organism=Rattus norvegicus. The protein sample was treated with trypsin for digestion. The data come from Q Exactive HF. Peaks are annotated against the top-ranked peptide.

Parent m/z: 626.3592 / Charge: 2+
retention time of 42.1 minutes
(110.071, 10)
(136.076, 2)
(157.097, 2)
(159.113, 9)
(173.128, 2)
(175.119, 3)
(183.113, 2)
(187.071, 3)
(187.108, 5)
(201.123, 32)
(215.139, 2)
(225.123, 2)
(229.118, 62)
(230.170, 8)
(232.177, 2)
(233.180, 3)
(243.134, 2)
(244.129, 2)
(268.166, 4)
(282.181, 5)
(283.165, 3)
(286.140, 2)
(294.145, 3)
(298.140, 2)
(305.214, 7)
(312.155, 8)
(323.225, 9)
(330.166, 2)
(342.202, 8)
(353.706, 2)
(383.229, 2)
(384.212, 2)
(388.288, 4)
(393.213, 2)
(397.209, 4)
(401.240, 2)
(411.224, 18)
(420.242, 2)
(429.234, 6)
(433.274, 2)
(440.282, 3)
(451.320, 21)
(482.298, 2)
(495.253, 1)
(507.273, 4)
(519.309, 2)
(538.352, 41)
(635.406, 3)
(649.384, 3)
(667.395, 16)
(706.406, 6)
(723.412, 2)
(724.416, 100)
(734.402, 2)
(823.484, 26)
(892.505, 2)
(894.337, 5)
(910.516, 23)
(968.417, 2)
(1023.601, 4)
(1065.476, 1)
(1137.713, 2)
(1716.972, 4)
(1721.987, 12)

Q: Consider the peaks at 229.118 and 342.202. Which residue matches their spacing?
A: The step is 113.084; leucine or isoleucine (L/I) has residue mass 113.084 and matches it.

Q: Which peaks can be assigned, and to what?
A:
m/z 451.320: y1 +K(tmtpro)
m/z 538.352: y2 +S
m/z 667.395: y3 +E
m/z 724.416: y4 +G
m/z 823.484: y5 +V
m/z 910.516: y6 +S
m/z 1023.601: y7 +L
m/z 229.118: b2 +VE
m/z 342.202: b3 +L
m/z 429.234: b4 +S
m/z 649.384: y3-H2O
m/z 706.406: y4-H2O
m/z 353.706: y4-H2O^2+
m/z 892.505: y6-H2O
m/z 411.224: b4-H2O
m/z 201.123: a2
m/z 401.240: a4
m/z 157.097: int VG
m/z 159.113: int SV-CO
m/z 187.071: int GE
m/z 187.108: int SV
m/z 215.139: int EL-CO
m/z 225.123: int EL-H2O
m/z 243.134: int EL
m/z 244.129: int SVG
m/z 286.140: int VGE
m/z 312.155: int ELS-H2O
m/z 330.166: int ELS
m/z 305.214: cleaved tag

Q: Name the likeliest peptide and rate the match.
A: VELSVGESK(tmtpro)
Conf.: 99%

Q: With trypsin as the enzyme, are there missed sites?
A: Missed sites: 0.